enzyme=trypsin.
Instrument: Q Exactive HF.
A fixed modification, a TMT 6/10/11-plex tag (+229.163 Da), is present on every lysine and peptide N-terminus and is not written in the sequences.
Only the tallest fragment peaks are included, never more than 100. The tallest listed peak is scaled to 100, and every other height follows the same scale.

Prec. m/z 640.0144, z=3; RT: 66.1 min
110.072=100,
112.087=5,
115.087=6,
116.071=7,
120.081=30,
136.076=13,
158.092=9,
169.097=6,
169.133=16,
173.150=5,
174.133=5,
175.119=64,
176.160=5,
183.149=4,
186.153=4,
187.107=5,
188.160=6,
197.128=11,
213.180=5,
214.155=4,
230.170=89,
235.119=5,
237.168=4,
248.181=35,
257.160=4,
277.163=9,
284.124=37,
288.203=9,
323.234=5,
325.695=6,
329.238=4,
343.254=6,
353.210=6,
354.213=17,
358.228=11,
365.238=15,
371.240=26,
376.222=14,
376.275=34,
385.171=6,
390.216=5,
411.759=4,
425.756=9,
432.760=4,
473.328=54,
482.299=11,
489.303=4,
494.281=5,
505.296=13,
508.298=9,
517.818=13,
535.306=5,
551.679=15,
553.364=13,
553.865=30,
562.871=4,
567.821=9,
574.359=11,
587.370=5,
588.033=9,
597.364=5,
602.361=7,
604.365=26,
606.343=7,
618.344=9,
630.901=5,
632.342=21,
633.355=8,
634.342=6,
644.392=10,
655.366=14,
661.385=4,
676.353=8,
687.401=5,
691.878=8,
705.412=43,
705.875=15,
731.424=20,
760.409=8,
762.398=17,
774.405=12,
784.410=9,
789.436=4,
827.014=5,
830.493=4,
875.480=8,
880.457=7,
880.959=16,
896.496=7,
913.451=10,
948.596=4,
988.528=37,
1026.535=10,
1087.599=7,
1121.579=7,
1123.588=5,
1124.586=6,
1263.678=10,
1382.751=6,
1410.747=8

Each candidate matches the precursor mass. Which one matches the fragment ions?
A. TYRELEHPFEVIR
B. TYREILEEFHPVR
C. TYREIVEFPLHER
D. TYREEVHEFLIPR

Candidate B. Match counts for b and y ions: 6 for A, 16 for B, 6 for C and 4 for D.

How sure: 99%
Labelled peaks: immonium H 110.072; immonium R-NH3 112.087; immonium F 120.081; immonium Y 136.076; y1-NH3 158.092; y1 175.119; whole tag 230.170; y2-NH3 257.160; b3(2+) 325.695; y3-NH3 354.213; y3 371.240; b4(2+) 390.216; b2 494.281; y4 508.298; b7(2+) 567.821; b8(2+) 632.342; b3-NH3 633.355; prec-NH3(3+) 634.342; y5 655.366; b9(2+) 705.875; b4-NH3 762.398; b10(2+) 774.405; y6 784.410; b5-NH3 875.480; y7 913.451; y8 1026.535; b8 1263.678; a9 1382.751; b9 1410.747